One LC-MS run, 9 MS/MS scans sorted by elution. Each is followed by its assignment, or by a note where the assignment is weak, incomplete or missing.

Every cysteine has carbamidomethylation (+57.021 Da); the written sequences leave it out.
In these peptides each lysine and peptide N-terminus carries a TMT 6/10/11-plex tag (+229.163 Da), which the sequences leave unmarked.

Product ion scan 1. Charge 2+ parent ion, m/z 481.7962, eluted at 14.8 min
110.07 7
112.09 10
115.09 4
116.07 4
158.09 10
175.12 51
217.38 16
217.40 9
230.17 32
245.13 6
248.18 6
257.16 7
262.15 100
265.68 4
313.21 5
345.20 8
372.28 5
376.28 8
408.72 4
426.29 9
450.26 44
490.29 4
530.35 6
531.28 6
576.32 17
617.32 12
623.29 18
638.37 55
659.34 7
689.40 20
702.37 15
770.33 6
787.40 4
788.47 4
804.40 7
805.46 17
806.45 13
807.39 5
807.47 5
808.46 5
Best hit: unknown

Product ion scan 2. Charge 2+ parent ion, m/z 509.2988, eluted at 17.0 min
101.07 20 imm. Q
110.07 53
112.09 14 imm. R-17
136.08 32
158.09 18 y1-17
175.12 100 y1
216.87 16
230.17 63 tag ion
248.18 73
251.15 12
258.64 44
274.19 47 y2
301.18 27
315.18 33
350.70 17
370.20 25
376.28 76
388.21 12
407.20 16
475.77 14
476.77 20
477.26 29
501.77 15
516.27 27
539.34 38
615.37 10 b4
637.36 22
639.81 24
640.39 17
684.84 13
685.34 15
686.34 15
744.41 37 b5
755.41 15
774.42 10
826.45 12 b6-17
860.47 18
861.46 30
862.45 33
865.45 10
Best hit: QSLGEVR
Certainty: 30%
Could also be: VSAQEVR - 25%; something unlisted - 45%

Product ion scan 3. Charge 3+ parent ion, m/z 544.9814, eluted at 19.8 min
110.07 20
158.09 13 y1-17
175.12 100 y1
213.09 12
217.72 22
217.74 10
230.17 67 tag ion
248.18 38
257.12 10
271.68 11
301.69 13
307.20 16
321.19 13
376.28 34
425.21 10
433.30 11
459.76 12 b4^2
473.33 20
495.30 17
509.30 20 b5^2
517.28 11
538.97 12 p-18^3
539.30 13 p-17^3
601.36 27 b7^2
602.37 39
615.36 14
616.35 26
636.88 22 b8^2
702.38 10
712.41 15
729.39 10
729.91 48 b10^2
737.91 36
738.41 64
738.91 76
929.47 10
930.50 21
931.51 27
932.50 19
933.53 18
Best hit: GKNCVAIAADR
Certainty: 65%
Could also be: something unlisted - 35%

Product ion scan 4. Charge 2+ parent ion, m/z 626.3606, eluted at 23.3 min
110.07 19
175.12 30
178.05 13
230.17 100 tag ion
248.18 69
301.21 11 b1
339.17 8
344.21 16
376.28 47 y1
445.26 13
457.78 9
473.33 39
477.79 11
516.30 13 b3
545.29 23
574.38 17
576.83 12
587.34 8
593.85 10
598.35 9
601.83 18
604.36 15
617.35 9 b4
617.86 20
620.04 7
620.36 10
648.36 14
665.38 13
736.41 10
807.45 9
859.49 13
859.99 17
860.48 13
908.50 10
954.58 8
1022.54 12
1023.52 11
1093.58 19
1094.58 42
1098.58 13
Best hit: AQSTMQK
Certainty: 65%
Could also be: something unlisted - 35%

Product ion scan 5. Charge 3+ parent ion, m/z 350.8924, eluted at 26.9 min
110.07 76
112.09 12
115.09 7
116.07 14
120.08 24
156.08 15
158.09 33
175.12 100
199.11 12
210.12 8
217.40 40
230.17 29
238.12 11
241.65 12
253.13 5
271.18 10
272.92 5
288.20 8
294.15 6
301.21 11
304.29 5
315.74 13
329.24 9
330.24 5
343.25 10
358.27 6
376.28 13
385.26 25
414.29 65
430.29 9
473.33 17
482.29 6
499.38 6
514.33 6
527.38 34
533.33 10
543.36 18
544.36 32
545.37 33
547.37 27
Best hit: unassigned

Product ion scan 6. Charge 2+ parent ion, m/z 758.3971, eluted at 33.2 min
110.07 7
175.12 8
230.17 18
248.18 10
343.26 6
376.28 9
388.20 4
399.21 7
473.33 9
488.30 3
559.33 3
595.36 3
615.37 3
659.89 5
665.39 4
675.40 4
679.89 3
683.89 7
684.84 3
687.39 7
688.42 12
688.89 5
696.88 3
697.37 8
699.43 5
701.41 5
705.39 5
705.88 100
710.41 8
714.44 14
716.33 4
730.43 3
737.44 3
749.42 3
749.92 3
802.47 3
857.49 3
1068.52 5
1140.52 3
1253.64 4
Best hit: no confident match

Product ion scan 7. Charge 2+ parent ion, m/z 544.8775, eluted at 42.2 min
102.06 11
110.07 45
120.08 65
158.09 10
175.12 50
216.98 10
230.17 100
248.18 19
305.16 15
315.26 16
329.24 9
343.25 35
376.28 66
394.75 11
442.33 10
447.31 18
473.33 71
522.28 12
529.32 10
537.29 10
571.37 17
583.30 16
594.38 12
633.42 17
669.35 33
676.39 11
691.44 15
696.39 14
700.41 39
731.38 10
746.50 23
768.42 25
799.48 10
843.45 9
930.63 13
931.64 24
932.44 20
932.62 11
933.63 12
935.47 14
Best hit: unknown
Seems to contain ions of: HSELFPPFAK (3+), giving y1 376.28, y2 447.31, b3 583.30, y3 594.38, y4 691.44, b4 696.39, b5 843.45

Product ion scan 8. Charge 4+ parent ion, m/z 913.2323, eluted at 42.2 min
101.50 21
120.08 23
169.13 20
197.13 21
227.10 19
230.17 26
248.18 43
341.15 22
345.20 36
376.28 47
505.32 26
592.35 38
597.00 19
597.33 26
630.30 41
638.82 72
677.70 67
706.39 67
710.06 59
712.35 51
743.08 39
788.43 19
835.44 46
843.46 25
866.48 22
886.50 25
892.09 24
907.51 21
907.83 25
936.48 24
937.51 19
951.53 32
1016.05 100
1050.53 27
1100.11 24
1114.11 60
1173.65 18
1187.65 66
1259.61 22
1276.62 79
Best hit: no peptide assigned

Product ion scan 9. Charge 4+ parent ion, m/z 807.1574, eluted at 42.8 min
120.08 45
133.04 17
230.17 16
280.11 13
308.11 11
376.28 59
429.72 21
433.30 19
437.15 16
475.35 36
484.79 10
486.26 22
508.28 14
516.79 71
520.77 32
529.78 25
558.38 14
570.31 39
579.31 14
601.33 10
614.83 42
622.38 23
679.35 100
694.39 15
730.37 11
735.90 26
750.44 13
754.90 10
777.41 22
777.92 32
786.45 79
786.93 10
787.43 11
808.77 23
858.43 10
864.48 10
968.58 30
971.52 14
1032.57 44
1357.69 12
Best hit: no confident match

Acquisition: The sample is from Rattus norvegicus. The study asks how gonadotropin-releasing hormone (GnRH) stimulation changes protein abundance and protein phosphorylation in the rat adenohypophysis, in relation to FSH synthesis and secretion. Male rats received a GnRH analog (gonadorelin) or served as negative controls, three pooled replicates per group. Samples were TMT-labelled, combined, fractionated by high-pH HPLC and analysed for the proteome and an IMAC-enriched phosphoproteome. Recorded for this sample: material: adenohypophysis; multiplexed conditions: negative control and GnRH (gonadorelin) treated. Proteins were digested with trypsin. MS/MS on Q Exactive HF, fragmentation by HCD.